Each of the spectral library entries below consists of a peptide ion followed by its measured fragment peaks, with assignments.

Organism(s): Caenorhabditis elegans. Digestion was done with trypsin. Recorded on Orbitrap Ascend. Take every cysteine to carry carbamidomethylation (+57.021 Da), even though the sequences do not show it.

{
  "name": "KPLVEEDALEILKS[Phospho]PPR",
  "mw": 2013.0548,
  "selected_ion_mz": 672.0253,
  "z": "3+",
  "ms2": [[120.081, 0.24], [129.102, 0.50], [143.474, 0.12], [143.482, 0.15], [155.081, 0.10], [169.133, 0.30], [173.092, 0.36], [173.128, 0.15], [175.119, 0.26, "y1"], [183.149, 0.14], [201.087, 0.27], [201.123, 0.11, "internal VE-CO"], [211.144, 0.12, "b4-NH3++"], [217.137, 0.34], [226.155, 0.13, "b2"], [229.118, 0.13, "internal VE"], [233.165, 0.14], [261.160, 0.13], [360.159, 0.21], [369.224, 1.00, "y3"], [438.246, 0.40, "y4-H3PO4"], [472.251, 0.12], [474.268, 0.16], [492.280, 0.36], [536.221, 0.18, "y4"], [549.793, 0.12], [566.341, 0.28, "y5-H3PO4"], [573.337, 0.14], [629.326, 0.29, "y16+++"], [633.696, 0.14], [639.366, 0.75, "precursor-H3PO4+++"], [644.373, 0.32], [664.318, 0.20, "y5"], [666.021, 0.35, "precursor-H2O+++"], [666.686, 0.56], [679.424, 0.21, "y6-H3PO4"], [719.672, 0.12], [738.114, 0.13], [757.455, 0.22], [774.440, 0.18, "b14-H3PO4++"], [775.442, 0.19], [777.401, 0.18, "y6"], [791.031, 0.17], [791.370, 0.30], [792.509, 0.14, "y7-H3PO4"], [807.734, 0.11], [811.422, 0.15, "b7"], [828.730, 0.19], [829.064, 0.36], [838.919, 0.17], [882.456, 0.28, "b8"], [886.498, 0.12], [890.482, 0.13, "y7"], [894.500, 0.19, "y16-H3PO4++"], [894.990, 0.23], [895.466, 0.22], [921.549, 0.12, "y8-H3PO4"], [943.490, 0.25, "y16++"], [983.552, 0.79], [995.542, 0.13, "b9"], [1098.579, 0.39], [1124.582, 0.36, "b10"], [1237.663, 0.22, "b11"], [1350.760, 0.14, "b12"]]
}
ID confidence: very strong

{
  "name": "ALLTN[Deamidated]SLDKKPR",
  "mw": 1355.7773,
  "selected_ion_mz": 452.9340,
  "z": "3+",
  "ms2": [[120.081, 0.03], [120.568, 0.03], [120.573, 0.03], [128.107, 0.03], [129.102, 0.05], [142.123, 0.03], [147.113, 0.02], [152.107, 0.02], [157.133, 0.81, "a2"], [169.133, 0.02], [173.129, 0.03], [175.119, 0.05, "y1"], [185.128, 0.34, "b2"], [187.144, 0.09, "internal LT-CO"], [197.128, 0.02, "internal LT-H2O"], [199.181, 0.05, "internal LL-CO"], [215.139, 0.07, "internal LT"], [217.082, 0.02, "internal TN[Deamidated]"], [227.176, 0.03, "internal LL"], [264.684, 0.05, "y4++"], [272.172, 0.11, "y2"], [298.213, 0.02, "b3"], [361.198, 0.03], [378.740, 0.03, "y6++"], [385.556, 0.02], [391.561, 0.02, "y10+++"], [391.894, 0.02], [400.267, 0.08, "y3"], [422.256, 0.30, "y7++"], [446.930, 0.02, "precursor-H2O+++"], [447.266, 0.02, "precursor-H2O+++ isotope"], [448.253, 0.02], [470.764, 0.04, "y8-H2O++"], [471.260, 0.04, "y8-NH3++"], [479.277, 0.05], [479.770, 0.41, "y8++"], [512.281, 0.02], [512.778, 0.02], [521.289, 0.10, "y9-H2O++"], [526.281, 0.02], [528.362, 0.19, "y4"], [529.801, 0.16], [530.294, 0.80, "y9++"], [532.223, 0.02], [534.794, 0.02], [535.288, 0.05], [544.314, 0.02], [569.319, 0.03], [576.275, 0.02], [577.338, 0.03], [577.832, 0.17, "y10-H2O++"], [586.343, 0.33], [586.837, 1.00, "y10++"], [622.257, 0.03], [634.374, 0.02, "y11-H2O++"], [642.884, 0.02], [643.386, 0.20, "y5"], [643.880, 0.03], [645.311, 0.02], [756.472, 0.09, "y6"], [843.505, 0.09, "y7"], [957.548, 0.03], [958.533, 0.20, "y8"], [1059.580, 0.05, "y9"]]
}
ID confidence: very strong